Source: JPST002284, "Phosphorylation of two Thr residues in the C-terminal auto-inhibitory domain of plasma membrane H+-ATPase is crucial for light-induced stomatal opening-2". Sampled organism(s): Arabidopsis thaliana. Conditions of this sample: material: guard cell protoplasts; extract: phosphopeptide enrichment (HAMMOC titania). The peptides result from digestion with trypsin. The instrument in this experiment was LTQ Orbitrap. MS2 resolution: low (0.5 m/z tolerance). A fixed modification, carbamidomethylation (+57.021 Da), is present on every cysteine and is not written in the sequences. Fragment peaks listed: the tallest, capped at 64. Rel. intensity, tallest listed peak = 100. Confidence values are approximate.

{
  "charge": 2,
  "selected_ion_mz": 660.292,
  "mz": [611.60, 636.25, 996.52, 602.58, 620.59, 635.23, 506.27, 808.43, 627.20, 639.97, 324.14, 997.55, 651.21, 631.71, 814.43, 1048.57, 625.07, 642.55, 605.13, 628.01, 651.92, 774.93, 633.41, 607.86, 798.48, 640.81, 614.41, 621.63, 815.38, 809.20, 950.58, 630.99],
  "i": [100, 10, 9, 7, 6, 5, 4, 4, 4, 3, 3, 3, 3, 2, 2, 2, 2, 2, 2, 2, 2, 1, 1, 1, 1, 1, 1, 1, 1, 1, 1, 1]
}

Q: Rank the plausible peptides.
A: RS(+79.97)PTYEAYPR [0.98]

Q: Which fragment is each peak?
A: 324.14 b2 | 506.27 y4 | 611.60 prec-H3PO4^2 | 635.23 y5 | 651.21 prec-H2O^2 | 814.43 b6 | 815.38 b6 13C | 950.58 b8-H3PO4 | 996.52 y8 | 997.55 y8 13C

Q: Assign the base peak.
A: m/z 611.60 is due to prec-H3PO4^2, that is, the whole peptide after loss of phosphoric acid.